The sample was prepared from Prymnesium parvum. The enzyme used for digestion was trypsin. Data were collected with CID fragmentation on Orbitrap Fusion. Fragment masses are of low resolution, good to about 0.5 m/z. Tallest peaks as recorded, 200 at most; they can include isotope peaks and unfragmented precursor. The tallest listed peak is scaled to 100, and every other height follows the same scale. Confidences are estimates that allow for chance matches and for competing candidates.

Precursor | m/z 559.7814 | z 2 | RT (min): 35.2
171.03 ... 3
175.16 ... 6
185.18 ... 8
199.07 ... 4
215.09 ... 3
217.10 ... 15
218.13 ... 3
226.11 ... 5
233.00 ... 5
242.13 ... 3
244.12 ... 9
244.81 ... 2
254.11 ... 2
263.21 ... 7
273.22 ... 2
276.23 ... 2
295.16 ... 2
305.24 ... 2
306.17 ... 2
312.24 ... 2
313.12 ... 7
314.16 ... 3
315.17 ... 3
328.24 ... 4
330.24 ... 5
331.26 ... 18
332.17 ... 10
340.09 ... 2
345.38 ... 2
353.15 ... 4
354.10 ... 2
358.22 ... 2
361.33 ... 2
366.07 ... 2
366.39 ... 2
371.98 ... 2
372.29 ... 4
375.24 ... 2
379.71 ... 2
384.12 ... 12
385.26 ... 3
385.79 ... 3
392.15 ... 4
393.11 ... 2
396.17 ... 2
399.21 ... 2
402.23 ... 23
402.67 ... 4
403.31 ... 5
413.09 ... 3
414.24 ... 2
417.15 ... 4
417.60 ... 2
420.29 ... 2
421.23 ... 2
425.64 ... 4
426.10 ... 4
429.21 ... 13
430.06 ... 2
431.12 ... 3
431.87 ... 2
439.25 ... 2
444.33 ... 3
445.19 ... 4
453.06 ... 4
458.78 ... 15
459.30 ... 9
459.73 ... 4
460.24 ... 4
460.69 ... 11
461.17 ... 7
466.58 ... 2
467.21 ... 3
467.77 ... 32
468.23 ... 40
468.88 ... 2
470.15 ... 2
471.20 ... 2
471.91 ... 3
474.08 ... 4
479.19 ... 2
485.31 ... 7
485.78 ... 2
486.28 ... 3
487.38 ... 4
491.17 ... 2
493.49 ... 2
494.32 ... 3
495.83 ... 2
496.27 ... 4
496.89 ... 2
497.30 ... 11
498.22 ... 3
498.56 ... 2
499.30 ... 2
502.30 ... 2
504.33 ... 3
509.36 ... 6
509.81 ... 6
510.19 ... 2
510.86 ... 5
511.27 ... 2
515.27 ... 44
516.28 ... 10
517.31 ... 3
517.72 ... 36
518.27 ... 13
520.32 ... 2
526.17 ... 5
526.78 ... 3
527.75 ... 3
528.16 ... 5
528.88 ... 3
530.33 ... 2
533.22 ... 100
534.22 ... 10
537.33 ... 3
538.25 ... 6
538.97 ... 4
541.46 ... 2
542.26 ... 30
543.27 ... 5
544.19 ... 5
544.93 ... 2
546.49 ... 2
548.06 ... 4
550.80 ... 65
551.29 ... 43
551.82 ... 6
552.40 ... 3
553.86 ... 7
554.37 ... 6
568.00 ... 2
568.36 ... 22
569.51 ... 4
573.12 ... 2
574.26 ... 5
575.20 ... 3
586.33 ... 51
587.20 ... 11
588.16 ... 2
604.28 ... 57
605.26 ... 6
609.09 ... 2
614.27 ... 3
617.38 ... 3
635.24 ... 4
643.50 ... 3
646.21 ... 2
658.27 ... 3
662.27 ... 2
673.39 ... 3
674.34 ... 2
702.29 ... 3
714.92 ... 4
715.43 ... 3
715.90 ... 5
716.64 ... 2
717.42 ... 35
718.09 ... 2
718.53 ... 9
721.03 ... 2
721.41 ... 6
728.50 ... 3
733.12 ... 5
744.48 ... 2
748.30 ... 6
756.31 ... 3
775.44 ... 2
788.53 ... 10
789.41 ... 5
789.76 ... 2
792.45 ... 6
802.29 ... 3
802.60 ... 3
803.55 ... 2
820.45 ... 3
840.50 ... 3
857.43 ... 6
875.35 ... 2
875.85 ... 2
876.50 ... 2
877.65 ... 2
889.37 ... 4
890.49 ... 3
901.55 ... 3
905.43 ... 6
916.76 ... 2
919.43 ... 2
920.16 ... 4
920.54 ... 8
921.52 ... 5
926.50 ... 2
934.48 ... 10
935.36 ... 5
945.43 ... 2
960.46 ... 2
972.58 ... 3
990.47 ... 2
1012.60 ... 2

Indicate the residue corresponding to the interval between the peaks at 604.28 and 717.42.
Spacing 113.14 -> leucine or isoleucine (L/I), residue mass 113.08.

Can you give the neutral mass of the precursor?
The m/z less the proton mass (1.00728), all multiplied by 2, is 1117.548 Da.

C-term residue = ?
That is arginine (R).

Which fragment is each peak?
- 175.16: y1 +R
- 276.23: y2 +T
- 533.22: y4 +PC[Carbamidomethyl]
- 604.28: y5 +A
- 717.42: y6 +L
- 788.53: y7 +A
- 331.26: b4
- 402.23: b5 +A
- 515.27: b6 +L
- 586.33: b7 +A
- 313.12: b4-H2O
- 384.12: b5-H2O
- 497.30: b6-H2O
- 568.36: b7-H2O
- 550.80: parent-H2O++
- 385.26: b5-H2O isotope
- 498.22: b6-H2O isotope
- 534.22: y4 isotope
- 569.51: b7-H2O isotope
- 587.20: b7 isotope
- 605.26: y5 isotope
- 789.41: y7 isotope

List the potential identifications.
SAATALAPC[Carbamidomethyl]TR, firm, 99%

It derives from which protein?
CBM20 domain-containing protein (AB1Y20_023261, A0AB34JE74), residues 694 to 704.

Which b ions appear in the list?
b4, b5, b6 and b7.